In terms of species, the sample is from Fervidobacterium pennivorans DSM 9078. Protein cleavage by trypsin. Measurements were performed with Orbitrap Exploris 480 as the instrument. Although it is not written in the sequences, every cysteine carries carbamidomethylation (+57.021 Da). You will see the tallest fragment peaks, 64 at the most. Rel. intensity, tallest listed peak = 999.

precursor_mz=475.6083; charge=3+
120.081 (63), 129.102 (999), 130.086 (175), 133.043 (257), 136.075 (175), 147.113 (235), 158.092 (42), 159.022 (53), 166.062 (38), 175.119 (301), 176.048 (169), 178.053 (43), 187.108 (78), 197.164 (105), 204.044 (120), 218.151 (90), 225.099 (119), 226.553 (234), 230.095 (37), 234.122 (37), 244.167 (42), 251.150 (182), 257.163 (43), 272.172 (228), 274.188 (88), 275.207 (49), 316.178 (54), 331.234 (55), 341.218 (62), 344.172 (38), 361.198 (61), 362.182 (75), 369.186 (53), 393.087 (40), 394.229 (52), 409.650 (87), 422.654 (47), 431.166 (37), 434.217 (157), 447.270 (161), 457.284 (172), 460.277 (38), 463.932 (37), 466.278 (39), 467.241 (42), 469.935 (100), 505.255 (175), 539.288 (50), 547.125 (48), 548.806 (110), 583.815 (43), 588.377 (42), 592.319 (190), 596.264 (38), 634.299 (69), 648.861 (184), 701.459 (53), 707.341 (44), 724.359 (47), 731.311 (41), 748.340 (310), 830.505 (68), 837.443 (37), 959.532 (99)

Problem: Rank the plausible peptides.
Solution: KISHEELKELAK
Probability correct: 0.99

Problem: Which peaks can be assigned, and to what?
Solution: 129.10 is y1-H2O, 130.09 is y1-NH3, 147.11 is y1, 218.15 is y2, 331.23 is y3, 460.28 is y4, 466.28 is b4, 469.94 is parent-NH3^3, 539.29 is b9-NH3^2, 548.81 is y9^2, 583.82 is y10-NH3^2, 588.38 is y5, 592.32 is y10^2, 648.86 is y11^2, 701.46 is y6, 707.34 is b6-NH3, 724.36 is b6, 830.51 is y7, 837.44 is b7, 959.53 is y8

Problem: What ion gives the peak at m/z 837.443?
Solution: At m/z 837.443: b7, corresponding to the first 7 residues (KISHEEL), charge 1+.

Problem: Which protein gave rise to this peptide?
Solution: D-ribose pyranase (rbsD, H9U9W7), residues 92 to 103.